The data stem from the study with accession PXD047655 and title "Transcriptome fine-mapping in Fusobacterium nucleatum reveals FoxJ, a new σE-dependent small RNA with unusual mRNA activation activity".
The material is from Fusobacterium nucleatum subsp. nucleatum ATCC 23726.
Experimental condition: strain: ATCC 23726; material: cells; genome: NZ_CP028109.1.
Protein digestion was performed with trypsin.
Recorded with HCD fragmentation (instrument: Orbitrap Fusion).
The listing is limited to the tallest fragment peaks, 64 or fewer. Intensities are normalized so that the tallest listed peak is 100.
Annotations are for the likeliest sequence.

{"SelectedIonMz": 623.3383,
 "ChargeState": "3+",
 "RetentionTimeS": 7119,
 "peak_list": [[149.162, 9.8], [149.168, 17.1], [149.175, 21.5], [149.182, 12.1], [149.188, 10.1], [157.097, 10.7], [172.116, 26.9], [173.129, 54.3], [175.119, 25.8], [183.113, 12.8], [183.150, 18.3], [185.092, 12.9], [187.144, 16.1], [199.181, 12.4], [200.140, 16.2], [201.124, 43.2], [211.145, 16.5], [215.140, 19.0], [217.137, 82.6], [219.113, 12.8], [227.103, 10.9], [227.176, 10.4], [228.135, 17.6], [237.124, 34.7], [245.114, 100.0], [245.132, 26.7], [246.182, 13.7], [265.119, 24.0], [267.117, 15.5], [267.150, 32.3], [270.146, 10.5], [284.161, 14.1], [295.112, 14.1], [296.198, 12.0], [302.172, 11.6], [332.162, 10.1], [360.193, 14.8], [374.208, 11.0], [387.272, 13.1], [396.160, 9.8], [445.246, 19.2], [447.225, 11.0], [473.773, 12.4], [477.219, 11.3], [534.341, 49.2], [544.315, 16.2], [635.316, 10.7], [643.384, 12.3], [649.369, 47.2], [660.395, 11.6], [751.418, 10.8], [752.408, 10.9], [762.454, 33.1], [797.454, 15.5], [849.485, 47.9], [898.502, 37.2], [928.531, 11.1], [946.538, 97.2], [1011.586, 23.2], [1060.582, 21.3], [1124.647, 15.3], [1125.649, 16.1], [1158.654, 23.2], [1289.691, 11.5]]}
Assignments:
ion	m/z
y1+	175.119
a2+	217.137
b2+	245.132
y3+	387.272
y8++	473.773
b4-H2O+	477.219
y4+	534.341
y5+	649.369
y6+	762.454
y7+	849.485
y8-H2O+	928.531
y8+	946.538
y9+	1060.582
Hits:
1) MIYSVTLNPSIDFIVR, 0.99
Elemental formula: C86H138N20O24S
Monoisotopic mass: 1866.9914 Da
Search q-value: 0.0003
Source protein: 1-phosphofructokinase (pfkB, D5RB97)
Position in protein: 6-21
Measured neutral mass: 1866.993 Da
Order not shown by the fragments: M1-I2, Y3-L7, I14-V15